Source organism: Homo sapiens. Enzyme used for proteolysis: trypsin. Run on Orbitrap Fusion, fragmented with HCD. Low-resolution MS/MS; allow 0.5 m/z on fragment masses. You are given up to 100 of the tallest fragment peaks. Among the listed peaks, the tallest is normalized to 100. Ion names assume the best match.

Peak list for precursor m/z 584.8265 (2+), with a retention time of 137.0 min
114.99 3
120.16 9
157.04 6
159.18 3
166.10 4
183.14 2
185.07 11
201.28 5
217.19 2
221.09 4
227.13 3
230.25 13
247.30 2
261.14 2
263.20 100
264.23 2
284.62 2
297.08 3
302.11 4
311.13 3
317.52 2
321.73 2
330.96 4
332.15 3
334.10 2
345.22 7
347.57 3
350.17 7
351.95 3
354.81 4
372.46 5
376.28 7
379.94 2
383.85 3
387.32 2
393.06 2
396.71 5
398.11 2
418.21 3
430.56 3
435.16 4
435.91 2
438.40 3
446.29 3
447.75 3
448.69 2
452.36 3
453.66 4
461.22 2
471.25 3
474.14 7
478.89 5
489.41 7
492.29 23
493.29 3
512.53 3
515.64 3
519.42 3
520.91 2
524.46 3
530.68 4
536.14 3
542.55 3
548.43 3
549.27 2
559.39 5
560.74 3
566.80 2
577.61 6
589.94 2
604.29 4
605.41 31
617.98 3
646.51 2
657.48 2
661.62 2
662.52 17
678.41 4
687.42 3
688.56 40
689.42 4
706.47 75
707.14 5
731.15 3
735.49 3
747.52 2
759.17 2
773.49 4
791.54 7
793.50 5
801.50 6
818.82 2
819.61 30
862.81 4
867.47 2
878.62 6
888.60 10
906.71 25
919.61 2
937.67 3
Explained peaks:
| m/z | ion |
|---|---|
| 120.16 | imm F |
| 166.10 | y1 |
| 263.20 | y2 |
| 345.22 | b1 |
| 350.17 | y3 |
| 492.29 | b2 |
| 493.29 | b2 13C |
| 605.41 | b3 |
| 688.56 | b4-H2O |
| 689.42 | b4-H2O 13C |
| 706.47 | b4 |
| 801.50 | b5-H2O |
| 819.61 | b5 |
| 888.60 | b6-H2O |
| 906.71 | b6 |
Peptide candidates:
* [+229.1629]-DFLTISPF (confidence 99%)
PTMs: a TMT 6/10/11-plex tag on the N-terminus
Elemental formula: C54[13C]4H86N9[15N]O15
Theoretical neutral mass: 1167.6379 Da
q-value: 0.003
Peptide ends: one end was not made by the enzyme